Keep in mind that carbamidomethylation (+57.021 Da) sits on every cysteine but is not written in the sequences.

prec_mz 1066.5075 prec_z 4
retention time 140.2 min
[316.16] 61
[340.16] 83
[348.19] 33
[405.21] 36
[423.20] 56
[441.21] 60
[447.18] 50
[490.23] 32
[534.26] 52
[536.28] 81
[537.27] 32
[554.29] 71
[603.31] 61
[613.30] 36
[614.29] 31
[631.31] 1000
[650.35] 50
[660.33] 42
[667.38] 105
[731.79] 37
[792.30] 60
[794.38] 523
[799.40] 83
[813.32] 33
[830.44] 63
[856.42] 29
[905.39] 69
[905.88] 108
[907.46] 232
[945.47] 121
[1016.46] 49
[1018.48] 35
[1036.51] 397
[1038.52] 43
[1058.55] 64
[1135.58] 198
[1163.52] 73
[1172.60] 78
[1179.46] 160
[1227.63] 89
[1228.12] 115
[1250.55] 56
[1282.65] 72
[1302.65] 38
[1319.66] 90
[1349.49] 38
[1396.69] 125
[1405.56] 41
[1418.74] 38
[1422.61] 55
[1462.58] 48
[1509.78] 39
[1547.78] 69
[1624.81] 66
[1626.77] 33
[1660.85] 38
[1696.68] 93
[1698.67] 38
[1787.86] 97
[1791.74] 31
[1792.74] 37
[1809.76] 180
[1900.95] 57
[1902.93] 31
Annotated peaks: y5 534.26 | y6^2+ 316.16 | y7 794.38 | y8 907.46 | y9 1036.51 | y10 1135.58 | y11 1282.65 | y12 1396.69 | y13 1509.78 | y14 1624.81 | y15 1787.86 | y16 1900.95 | y22^2+ 1227.63 | b3 348.19 | b4 405.21 | b6 631.31 | b8 799.40 | b9 856.42 | b10 1016.46 | b11 1163.52 | b12 1250.55 | b14 1422.61 | b16 1696.68 | b17 1809.76 | y6-NH3 614.29 | y9-H2O 1018.48 | b6-H2O 613.30 | b17-H2O 1791.74 | b17-NH3 1792.74 | a6 603.31 | int PGNA 340.16 | int PGNAT 441.21 | int DINF 490.23 | int PGNATL 554.29
Best match: LAYGPEPAGCFSGDCNIPGNATLLYDINFVEIYPGSNTR, 90%
Modifications: only the fixed ones; Calculated monoisotopic mass: 4261.9725 Da; Precursor mass error: +6.7 ppm; Intensity explained: 69%; Bonds covered: 23 of 38; From protein: Photosynthetic NDH subunit of lumenal location 4, chloroplastic (PNSL4, Q9SCY3); Organism: Arabidopsis thaliana; Precursor neutral mass: 4262.001 Da

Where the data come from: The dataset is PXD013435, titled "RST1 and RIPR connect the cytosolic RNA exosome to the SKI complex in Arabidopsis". The material is from Arabidopsis thaliana. The peptides come from proteins digested with trypsin. Source instrument: Q Exactive.